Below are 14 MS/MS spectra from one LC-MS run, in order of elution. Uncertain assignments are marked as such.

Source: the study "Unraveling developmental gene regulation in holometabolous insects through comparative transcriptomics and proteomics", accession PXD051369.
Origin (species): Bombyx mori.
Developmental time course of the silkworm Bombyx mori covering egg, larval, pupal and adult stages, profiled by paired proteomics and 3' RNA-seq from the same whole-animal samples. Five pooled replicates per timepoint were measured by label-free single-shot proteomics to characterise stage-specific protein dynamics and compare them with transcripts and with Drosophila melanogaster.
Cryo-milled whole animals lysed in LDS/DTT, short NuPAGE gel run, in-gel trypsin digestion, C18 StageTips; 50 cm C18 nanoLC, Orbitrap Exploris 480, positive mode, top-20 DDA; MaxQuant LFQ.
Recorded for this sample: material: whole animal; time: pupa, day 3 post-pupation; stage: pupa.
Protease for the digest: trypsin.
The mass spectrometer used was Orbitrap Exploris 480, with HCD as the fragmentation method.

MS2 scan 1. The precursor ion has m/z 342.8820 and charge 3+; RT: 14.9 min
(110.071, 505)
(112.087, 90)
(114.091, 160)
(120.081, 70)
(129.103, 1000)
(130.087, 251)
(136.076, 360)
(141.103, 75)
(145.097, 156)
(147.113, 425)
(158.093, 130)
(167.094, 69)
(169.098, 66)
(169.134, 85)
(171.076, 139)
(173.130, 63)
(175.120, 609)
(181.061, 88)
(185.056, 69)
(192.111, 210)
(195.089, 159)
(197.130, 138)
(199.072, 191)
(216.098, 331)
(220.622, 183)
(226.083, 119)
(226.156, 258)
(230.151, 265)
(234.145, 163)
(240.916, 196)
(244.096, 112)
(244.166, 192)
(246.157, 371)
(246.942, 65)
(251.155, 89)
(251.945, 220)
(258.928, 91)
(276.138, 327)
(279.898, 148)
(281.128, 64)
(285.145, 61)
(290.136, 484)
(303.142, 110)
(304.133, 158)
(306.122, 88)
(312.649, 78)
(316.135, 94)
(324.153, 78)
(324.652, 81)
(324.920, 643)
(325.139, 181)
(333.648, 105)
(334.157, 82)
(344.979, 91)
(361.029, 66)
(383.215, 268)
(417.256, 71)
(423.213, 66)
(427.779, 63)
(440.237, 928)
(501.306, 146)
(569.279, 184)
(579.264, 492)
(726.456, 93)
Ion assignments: 129.103 y1-H2O | 130.087 y1-NH3 | 145.097 a2 | 147.113 y1 | 234.145 y2 | 251.155 y5++ | 427.779 y8++ | 501.306 y5 | 726.456 y7
Ranked matches:
* TAKPKPAVSK: probable, 90%
Mods: none
Molecular formula: C46H83N13O13
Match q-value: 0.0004
Protein match: Ribosomal protein L23A (RpL23A, Q5UAR5)
Location: 183-192
Precursor neutral mass: 1025.624 Da

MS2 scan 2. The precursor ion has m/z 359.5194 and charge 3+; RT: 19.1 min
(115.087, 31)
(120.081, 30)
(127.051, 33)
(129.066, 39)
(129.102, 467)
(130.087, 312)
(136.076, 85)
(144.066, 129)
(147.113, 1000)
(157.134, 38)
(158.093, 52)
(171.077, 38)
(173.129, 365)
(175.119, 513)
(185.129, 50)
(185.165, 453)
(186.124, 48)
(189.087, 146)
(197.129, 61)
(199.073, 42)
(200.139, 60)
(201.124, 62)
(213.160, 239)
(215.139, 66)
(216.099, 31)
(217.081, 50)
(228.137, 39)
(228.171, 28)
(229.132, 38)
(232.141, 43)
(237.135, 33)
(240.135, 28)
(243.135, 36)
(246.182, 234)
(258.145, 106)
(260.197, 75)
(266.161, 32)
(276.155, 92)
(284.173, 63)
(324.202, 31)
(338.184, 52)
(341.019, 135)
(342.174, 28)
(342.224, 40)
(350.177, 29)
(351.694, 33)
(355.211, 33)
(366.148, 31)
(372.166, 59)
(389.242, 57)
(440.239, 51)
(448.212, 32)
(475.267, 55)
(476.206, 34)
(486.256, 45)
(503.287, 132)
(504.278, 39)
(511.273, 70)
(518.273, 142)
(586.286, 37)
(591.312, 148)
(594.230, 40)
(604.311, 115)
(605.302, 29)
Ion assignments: 129.102 y1-H2O | 130.087 y1-NH3 | 147.113 y1 | 215.139 a2 | 243.135 b2 | 258.145 y2-H2O | 276.155 y2 | 389.242 y3 | 518.273 y4
Ranked matches:
* LERC[Carbamidomethyl]ELEK: likely, 80%
Precursor neutral mass: 1075.536 Da

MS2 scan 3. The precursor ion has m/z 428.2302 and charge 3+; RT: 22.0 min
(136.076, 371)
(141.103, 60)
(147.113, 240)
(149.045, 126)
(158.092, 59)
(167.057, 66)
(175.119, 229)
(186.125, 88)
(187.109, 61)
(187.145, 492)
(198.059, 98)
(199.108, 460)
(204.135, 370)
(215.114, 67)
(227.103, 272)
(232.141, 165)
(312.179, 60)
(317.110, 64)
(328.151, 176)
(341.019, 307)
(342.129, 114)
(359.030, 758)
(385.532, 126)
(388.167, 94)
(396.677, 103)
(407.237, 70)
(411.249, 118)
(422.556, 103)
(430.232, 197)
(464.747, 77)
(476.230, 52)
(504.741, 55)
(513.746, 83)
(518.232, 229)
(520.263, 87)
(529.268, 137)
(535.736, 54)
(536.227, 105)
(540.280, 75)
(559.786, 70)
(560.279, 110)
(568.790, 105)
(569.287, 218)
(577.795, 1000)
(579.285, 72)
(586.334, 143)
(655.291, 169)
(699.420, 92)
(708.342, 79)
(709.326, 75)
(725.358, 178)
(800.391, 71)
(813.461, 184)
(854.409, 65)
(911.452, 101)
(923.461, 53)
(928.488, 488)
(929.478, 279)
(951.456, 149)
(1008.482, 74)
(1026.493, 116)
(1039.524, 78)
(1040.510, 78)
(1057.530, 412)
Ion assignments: 147.113 y1 | 186.125 y2-H2O | 187.109 y2-NH3 | 204.135 y2 | 227.103 b4-NH3++ | 342.129 int(PED) | 385.532 y10+++ | 407.237 y7++ | 422.556 p-NH3+++ | 430.232 y4 | 464.747 y8++ | 520.263 y9-H2O++ | 529.268 y9++ | 540.280 b9++ | 559.786 b10-H2O++ | 560.279 b10-NH3++ | 568.790 b10++ | 569.287 y10-NH3++ | 577.795 y10++ | 586.334 y5 | 699.420 y6 | 725.358 int(PEDNLR) | 813.461 y7 | 928.488 y8 | 1039.524 y9-H2O | 1040.510 y9-NH3 | 1057.530 y9
Ranked matches:
* KPEDNLRPEGK: confident, 99%
Mods: none
Molecular formula: C54H91N17O19
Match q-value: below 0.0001
Precursor neutral mass: 1281.669 Da

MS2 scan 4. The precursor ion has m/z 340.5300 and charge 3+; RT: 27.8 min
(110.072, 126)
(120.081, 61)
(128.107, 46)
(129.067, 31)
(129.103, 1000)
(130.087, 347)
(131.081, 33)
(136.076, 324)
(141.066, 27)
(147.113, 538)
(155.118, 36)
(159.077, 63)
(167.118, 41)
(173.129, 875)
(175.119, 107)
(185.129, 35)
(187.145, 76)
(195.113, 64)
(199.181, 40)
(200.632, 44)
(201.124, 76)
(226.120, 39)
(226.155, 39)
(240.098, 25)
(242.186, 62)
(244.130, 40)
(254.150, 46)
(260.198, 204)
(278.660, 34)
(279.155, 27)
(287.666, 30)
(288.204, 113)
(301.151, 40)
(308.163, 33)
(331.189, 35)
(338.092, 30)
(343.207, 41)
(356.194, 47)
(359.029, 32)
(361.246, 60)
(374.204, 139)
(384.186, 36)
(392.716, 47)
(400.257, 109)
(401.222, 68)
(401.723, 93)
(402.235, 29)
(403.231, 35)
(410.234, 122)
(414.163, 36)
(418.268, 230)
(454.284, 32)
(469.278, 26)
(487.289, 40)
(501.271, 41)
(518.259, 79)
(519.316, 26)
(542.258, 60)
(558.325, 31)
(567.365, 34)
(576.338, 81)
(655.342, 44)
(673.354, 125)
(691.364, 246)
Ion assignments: 129.103 y1-H2O | 130.087 y1-NH3 | 131.081 int(GT-CO) | 141.066 int(GT-H2O) | 147.113 y1 | 159.077 int(GT) | 173.129 a2 | 200.632 y4-H2O++ | 201.124 b2 | 242.186 y2-H2O | 244.130 int(KD) | 260.198 y2 | 301.151 int(KDG) | 361.246 y3 | 400.257 y4-H2O | 401.723 y8-NH3++ | 410.234 y8++ | 418.268 y4 | 501.271 b5 | 519.316 y5 | 558.325 y6-H2O | 576.338 y6 | 673.354 y7-H2O | 691.364 y7
Ranked matches:
* SLKDGTGTIK: confident, 99%
Mods: none
Molecular formula: C43H78N12O16
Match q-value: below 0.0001
Precursor neutral mass: 1018.568 Da

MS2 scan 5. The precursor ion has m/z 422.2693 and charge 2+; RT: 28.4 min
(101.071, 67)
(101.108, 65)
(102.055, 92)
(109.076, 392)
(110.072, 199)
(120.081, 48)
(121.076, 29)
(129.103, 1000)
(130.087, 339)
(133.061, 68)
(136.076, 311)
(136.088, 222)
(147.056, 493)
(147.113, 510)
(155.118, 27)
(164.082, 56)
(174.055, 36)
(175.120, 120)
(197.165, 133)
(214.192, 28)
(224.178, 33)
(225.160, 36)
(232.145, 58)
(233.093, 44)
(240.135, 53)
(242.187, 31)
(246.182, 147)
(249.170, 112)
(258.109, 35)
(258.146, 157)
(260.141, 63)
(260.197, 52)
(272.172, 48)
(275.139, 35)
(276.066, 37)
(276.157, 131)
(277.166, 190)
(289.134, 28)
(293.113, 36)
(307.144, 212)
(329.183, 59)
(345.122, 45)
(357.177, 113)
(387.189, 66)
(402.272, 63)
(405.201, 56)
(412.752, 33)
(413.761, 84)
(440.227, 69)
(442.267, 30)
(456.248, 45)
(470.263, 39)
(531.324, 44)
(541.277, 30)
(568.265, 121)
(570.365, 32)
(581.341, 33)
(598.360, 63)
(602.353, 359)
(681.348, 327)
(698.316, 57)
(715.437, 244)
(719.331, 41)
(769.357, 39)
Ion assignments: 101.108 a1 | 102.055 immonium E | 129.103 y1-H2O | 130.087 y1-NH3 | 147.113 y1 | 214.192 a2 | 224.178 b2-H2O | 225.160 b2-NH3 | 242.187 b2 | 246.182 y2 | 258.109 int(AEG) | 357.177 int(AEGV) | 402.272 y4 | 413.761 p-NH3++ | 442.267 b4 | 570.365 a6 | 598.360 b6 | 602.353 y6 | 715.437 y7
Ranked matches:
* KIAEGVVK: confident, 99%
Mods: none
Molecular formula: C38H70N10O11
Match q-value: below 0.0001
Protein match: Aldo-keto reductase (101746802, H9IVT6)
Location: 91-98
Precursor neutral mass: 842.524 Da

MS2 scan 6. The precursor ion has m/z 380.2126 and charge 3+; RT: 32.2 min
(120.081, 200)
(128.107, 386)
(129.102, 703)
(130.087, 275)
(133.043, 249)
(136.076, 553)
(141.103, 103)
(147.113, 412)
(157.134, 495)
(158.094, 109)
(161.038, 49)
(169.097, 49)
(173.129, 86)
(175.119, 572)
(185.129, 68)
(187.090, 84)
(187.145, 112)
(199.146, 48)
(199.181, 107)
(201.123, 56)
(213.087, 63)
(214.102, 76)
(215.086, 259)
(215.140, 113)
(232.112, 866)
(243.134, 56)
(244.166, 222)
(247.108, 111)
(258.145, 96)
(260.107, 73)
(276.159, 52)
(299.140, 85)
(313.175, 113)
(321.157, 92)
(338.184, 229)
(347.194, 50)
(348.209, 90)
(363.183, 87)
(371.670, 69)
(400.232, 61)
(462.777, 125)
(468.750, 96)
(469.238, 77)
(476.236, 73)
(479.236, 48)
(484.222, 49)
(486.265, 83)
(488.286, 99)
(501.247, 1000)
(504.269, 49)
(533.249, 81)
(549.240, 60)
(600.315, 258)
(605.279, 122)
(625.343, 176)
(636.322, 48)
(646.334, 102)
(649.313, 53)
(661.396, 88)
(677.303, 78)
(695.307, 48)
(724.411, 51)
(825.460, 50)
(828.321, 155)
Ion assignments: 129.102 y1-H2O | 130.087 y1-NH3 | 147.113 y1 | 157.134 a2 | 185.129 b2 | 313.175 y5++ | 468.750 y8-H2O++ | 469.238 y8-NH3++ | 488.286 y4 | 625.343 y5 | 724.411 y6 | 825.460 y7
Ranked matches:
* ALETVHNNIK: confident, 99%
Mods: none
Molecular formula: C49H83N15O16
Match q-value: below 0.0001
Protein match: Aminopeptidase (101744117, A0A8R1WJ70)
Location: 917-926
Precursor neutral mass: 1137.616 Da

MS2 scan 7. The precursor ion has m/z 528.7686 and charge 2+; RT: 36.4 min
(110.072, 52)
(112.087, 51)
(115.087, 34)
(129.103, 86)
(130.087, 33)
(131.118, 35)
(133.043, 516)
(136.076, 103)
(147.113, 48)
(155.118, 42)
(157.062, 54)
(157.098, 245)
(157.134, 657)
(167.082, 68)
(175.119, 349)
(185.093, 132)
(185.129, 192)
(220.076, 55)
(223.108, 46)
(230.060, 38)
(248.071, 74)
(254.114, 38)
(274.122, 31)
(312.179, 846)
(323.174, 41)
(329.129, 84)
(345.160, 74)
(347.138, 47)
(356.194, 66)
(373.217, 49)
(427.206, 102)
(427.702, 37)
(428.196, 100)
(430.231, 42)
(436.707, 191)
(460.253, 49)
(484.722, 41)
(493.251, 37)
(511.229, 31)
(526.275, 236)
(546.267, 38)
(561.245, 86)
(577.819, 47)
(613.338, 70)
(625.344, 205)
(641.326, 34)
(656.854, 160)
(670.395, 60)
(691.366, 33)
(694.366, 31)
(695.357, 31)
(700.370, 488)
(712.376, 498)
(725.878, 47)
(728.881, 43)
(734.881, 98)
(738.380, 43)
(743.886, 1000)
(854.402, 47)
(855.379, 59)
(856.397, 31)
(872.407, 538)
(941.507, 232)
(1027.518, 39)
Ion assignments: 110.072 immonium H | 112.087 immonium R-NH3 | 133.043 immonium C(cam) | 157.134 a2 | 175.119 y1 | 185.129 b2 | 220.076 int(C[Carbamidomethyl]S-CO) | 230.060 int(C[Carbamidomethyl]S-H2O) | 248.071 int(C[Carbamidomethyl]S) | 274.122 int(LC[Carbamidomethyl]) | 312.179 y2 | 329.129 int(C[Carbamidomethyl]SV-H2O) | 345.160 b3 | 347.138 int(C[Carbamidomethyl]SV) | 427.206 y3 | 427.702 y7-H2O++ | 428.196 y7-NH3++ | 436.707 y7++ | 493.251 y8++ | 526.275 y4 | 625.344 y5 | 694.366 y6-H2O | 712.376 y6 | 854.402 y7-H2O | 855.379 y7-NH3 | 872.407 y7
Ranked matches:
* ALC[Carbamidomethyl]SVVDHR: confident, 99%
Mods: carbamidomethylation on C3
Molecular formula: C43H73N15O14S
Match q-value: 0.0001
Protein match: Dumpy (692894, A0A8R2QU45)
Location: 10266-10274
Precursor neutral mass: 1055.523 Da

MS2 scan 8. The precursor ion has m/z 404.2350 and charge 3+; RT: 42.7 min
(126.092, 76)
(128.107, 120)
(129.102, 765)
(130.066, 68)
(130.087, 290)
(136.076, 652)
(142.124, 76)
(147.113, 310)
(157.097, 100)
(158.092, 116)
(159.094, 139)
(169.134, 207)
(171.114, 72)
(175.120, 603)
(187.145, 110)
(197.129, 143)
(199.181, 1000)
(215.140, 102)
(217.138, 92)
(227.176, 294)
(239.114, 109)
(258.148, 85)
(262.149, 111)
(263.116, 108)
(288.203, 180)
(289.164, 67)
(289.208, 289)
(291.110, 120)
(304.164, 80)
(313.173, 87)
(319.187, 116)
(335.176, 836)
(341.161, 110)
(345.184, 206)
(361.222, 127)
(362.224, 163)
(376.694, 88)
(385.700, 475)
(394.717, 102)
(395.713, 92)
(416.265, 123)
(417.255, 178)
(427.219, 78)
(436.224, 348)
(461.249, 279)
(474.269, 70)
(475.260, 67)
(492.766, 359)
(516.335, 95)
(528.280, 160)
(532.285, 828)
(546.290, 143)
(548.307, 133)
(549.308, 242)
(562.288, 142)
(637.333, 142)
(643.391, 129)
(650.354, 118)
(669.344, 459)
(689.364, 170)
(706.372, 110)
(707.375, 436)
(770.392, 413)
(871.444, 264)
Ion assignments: 158.092 y1-NH3 | 175.120 y1 | 187.145 int(LT-CO) | 197.129 int(LT-H2O) | 199.181 a2 | 215.140 int(LT) | 227.176 b2 | 239.114 int(TH) | 335.176 y6++ | 376.694 y7-H2O++ | 385.700 y7++ | 427.219 y8-H2O++ | 436.224 y8++ | 461.249 y4 | 474.269 b9-H2O++ | 492.766 y9++ | 532.285 y5 | 549.308 y10++ | 669.344 y6 | 770.392 y7 | 871.444 y8
Ranked matches:
* LLLTTHANTAR: confident, 99%
Mods: none
Molecular formula: C52H91N17O16
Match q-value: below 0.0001
Precursor neutral mass: 1209.683 Da

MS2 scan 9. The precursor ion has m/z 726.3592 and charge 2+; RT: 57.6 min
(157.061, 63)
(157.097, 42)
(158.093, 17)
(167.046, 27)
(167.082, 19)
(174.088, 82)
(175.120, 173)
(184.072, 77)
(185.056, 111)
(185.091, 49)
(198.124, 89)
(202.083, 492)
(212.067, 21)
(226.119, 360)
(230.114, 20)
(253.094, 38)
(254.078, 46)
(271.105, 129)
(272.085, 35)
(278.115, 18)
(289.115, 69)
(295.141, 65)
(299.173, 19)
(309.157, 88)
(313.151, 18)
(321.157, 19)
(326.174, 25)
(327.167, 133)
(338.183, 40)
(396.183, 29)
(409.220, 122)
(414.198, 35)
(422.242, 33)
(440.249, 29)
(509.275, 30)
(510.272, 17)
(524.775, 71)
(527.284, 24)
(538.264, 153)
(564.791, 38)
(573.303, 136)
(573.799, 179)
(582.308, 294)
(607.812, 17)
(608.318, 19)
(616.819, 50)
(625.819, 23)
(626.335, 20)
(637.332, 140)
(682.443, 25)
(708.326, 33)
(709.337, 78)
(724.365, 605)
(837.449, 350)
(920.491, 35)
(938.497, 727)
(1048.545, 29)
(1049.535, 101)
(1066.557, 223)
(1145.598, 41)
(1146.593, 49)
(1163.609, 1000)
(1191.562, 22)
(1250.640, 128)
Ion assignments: 157.097 int(SP-CO) | 158.093 y1-NH3 | 167.082 int(SP-H2O) | 174.088 a2 | 175.120 y1 | 184.072 b2-H2O | 185.056 b2-NH3 | 185.091 int(SP) | 198.124 int(PQ-CO) | 202.083 b2 | 226.119 int(PQ) | 230.114 int(QT) | 271.105 b3-H2O | 272.085 b3-NH3 | 289.115 b3 | 295.141 int(SPQ-H2O) | 309.157 int(PQT-H2O) | 313.151 int(SPQ) | 321.157 y2-NH3 | 327.167 int(PQT) | 338.183 y2 | 409.220 y3 | 414.198 int(SPQT) | 440.249 int(PQTL) | 524.775 y9-H2O++ | 527.284 int(PQTLS) | 538.264 y4 | 573.303 y10-H2O++ | 573.799 y10-NH3++ | 582.308 y10++ | 616.819 y11-H2O++ | 625.819 y11++ | 637.332 y5 | 724.365 y6 | 837.449 y7 | 920.491 y8-H2O | 938.497 y8 | 1048.545 y9-H2O | 1049.535 y9-NH3 | 1066.557 y9 | 1145.598 y10-H2O | 1146.593 y10-NH3 | 1163.609 y10 | 1250.640 y11
Ranked matches:
* NSSPQTLSVEAYR: confident, 99%
Mods: none
Molecular formula: C61H98N18O23
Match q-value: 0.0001
Protein match: Sucrose-6-phosphate hydrolase (BmSuc1, B2DD57)
Location: 469-481
Precursor neutral mass: 1450.704 Da

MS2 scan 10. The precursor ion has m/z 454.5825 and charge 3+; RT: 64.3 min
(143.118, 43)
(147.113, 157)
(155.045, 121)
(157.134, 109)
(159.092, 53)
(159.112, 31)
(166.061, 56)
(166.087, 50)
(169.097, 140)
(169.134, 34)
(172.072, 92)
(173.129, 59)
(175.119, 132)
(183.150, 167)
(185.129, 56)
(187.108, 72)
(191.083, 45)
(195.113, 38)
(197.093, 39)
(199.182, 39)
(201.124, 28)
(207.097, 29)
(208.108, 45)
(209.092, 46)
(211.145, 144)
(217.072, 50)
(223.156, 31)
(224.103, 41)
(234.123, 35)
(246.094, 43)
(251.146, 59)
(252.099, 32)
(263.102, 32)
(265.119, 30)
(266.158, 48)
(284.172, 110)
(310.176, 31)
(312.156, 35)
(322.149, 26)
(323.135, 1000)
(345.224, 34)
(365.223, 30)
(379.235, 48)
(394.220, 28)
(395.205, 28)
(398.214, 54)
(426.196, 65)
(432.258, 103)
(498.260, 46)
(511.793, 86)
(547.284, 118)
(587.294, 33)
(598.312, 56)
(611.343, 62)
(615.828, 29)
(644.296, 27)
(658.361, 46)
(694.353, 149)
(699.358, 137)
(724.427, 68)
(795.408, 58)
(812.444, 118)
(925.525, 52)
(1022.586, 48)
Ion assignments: 147.113 y1 | 155.045 b2-NH3 | 159.092 immonium W | 169.097 int(PA) | 172.072 b2 | 183.150 int(PL-CO) | 211.145 int(PL) | 252.099 b3-NH3 | 284.172 y2 | 322.149 b4-H2O | 323.135 b4-NH3 | 379.235 int(PAPL) | 394.220 y3-H2O | 395.205 y3-NH3 | 398.214 y6-NH3++ | 511.793 y8++ | 598.312 y4 | 699.358 y5 | 812.444 y6 | 925.525 y7 | 1022.586 y8
Ranked matches:
* GNPAPLITWQHK: confident, 99%
Mods: none
Molecular formula: C63H96N18O16
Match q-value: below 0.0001
Protein match: Ig-like domain-containing protein (A0A8R2M1R1)
Location: 620-631
Precursor neutral mass: 1360.726 Da

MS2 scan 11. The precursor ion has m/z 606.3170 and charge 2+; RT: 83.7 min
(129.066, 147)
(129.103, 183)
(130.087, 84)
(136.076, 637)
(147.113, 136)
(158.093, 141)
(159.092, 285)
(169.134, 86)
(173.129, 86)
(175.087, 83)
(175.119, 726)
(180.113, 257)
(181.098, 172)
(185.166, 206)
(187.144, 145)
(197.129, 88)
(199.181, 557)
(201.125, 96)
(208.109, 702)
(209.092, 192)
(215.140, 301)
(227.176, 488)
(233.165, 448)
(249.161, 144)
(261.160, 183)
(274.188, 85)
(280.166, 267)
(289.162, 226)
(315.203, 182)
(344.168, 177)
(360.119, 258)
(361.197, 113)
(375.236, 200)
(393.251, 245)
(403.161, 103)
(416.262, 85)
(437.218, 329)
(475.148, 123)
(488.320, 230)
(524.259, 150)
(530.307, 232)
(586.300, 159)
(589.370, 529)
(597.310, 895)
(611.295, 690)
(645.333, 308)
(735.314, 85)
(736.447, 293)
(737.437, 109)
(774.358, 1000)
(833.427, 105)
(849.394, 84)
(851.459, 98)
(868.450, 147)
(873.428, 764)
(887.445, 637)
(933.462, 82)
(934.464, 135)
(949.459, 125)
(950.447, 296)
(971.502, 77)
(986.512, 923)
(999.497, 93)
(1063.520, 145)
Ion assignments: 136.076 immonium Y | 158.093 y1-NH3 | 159.092 immonium W | 169.134 int(PV-CO) | 175.119 y1 | 197.129 int(PV) | 208.109 b2-H2O | 209.092 b2-NH3 | 361.197 y2 | 524.259 y3 | 597.310 p-H2O++ | 611.295 y4 | 774.358 y5 | 833.427 b7-H2O | 887.445 y6 | 986.512 y7
Ranked matches:
* QPVLYSYWR: confident, 99%
Mods: none
Molecular formula: C59H82N14O14
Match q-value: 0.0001
Protein match: Glutathione S-transferase 4 (692997, Q2I0J4)
Location: 4-12
Precursor neutral mass: 1210.619 Da

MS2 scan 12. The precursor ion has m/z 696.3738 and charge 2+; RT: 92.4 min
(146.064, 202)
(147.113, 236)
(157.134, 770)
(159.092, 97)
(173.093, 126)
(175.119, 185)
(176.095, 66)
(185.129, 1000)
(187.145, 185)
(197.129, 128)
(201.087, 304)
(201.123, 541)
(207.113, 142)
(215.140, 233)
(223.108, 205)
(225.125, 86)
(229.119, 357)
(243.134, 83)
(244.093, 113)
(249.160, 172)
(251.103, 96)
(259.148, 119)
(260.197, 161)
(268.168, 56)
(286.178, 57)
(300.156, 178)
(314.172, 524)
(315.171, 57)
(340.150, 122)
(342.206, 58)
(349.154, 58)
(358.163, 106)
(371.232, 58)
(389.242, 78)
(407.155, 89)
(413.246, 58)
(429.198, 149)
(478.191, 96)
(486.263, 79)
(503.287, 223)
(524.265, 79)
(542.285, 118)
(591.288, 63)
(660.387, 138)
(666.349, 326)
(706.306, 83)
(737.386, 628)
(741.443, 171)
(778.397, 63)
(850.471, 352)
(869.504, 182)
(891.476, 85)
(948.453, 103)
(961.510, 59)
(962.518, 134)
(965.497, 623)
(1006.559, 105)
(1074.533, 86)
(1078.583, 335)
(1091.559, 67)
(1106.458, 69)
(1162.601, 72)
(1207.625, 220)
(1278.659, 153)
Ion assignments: 147.113 y1 | 157.134 a2 | 173.093 int(AE-CO) | 185.129 b2 | 201.087 int(AE) | 201.123 int(LD-CO) | 215.140 int(EL-CO) | 225.125 int(EL-H2O) | 229.119 int(LD) | 243.134 int(EL) | 244.093 int(NE) | 260.197 y2 | 286.178 a3 | 300.156 int(DIA) | 314.172 b3 | 340.150 int(ELD-H2O) | 342.206 int(LDI) | 349.154 int(AYN) | 358.163 int(ELD) | 371.232 y3-H2O | 389.242 y3 | 407.155 int(YNE) | 429.198 int(AELD) | 486.263 y4-NH3 | 503.287 y4 | 542.285 b5 | 666.349 y5 | 737.386 y6 | 850.471 y7 | 965.497 y8 | 1078.583 y9 | 1207.625 y10 | 1278.659 y11
Ranked matches:
* LAELDIAYNELK: confident, 99%
Mods: none
Molecular formula: C63H102N14O21
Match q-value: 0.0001
Precursor neutral mass: 1390.733 Da

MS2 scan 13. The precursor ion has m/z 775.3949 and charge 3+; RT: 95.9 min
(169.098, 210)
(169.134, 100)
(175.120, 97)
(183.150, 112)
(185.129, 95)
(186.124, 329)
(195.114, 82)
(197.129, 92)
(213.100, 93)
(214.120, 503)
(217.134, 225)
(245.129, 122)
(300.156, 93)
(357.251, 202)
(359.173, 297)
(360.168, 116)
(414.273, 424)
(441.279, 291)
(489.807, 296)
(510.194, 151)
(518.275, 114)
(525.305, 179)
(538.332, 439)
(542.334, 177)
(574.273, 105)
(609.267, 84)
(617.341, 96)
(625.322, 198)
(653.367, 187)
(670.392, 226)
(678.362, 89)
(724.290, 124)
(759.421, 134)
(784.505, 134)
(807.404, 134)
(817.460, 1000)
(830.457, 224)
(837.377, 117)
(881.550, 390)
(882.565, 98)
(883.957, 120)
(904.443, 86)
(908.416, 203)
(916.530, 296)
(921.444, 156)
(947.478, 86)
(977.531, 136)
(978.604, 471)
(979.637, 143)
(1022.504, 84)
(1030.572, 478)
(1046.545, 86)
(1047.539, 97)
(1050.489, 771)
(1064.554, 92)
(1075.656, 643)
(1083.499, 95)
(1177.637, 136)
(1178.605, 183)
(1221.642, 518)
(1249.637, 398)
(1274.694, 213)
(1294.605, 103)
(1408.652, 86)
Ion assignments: 185.129 int(AL) | 186.124 a3 | 214.120 b3 | 217.134 int(PF-CO) | 245.129 int(PF) | 300.156 int(ALD) | 357.251 y3 | 359.173 int(PFN) | 414.273 y4 | 510.194 int(HENE) | 525.305 y5-NH3 | 542.334 y5 | 574.273 b11++ | 653.367 y6-NH3 | 670.392 y6 | 678.362 b7 | 807.404 b8 | 817.460 y7 | 916.530 y8 | 921.444 b9 | 1030.572 y9 | 1050.489 b10 | 1177.637 y10 | 1274.694 y11 | 1294.605 b12 | 1408.652 b13
Ranked matches:
* AAALDVHENEPFNVFQQGPLK: confident, 99%
Mods: none
Molecular formula: C105H158N28O32
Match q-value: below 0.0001
Protein match: C-terminal-binding protein (A0A8R2C6E3)
Location: 287-307
Precursor neutral mass: 2323.163 Da
Probable second peptide in the scan: NVSRPYLFSNAPPPPVVAASLK, 3+, precursor 775.43. Ions: 830.457 b7 | 881.550 y9 | 977.531 b8 | 978.604 y10 | 1064.554 b9 | 1075.656 y11 | 1178.605 b10 | 1249.637 b11

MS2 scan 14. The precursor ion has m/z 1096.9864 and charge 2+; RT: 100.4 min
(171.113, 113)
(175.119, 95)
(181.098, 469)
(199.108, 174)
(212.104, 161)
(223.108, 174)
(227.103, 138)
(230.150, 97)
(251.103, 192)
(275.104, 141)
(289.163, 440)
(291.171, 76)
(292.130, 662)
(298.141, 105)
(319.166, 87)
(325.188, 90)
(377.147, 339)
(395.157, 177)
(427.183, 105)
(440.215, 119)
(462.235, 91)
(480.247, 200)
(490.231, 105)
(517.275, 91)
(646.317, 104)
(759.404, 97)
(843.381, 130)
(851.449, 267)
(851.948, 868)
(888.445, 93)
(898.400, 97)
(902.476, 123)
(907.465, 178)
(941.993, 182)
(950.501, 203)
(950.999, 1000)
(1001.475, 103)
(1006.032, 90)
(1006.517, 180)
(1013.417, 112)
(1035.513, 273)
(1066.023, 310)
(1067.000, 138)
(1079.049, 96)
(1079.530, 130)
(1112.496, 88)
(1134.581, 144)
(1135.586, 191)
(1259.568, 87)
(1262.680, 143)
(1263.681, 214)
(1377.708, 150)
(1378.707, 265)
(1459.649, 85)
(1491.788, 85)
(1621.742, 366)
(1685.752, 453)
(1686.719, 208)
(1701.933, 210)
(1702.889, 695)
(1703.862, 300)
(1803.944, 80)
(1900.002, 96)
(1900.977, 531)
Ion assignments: 223.108 a2 | 230.150 y2-CH4SO | 251.103 b2 | 377.147 b4-H2O | 395.157 b4 | 490.231 b5-H2O | 843.381 y14++ | 898.400 y7 | 1013.417 y8 | 1112.496 y9 | 1259.568 y10 | 1459.649 y12 | 1621.742 y14-CH4SO | 1685.752 y14
Ranked matches:
* SYSGIPEAEFVDNVDEFM[Oxidation]K: probable, 90%
Mods: oxidation on M18
Molecular formula: C97H141N21O35S
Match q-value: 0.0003
Protein match: Prefoldin subunit 3 (732997, Q1HPR2)
Location: 13-31
Precursor neutral mass: 2191.958 Da
Probable second peptide in the scan: YQPTPNIDKVFEIEIDGGR, 2+, precursor 1096.06. Ions: 175.119 y1 | 289.163 y3 | 292.130 b2 | 517.275 y5 | 646.317 y6 | 759.404 y7 | 888.445 y8 | 1035.513 y9 | 1134.581 y10 | 1262.680 y11 | 1377.708 y12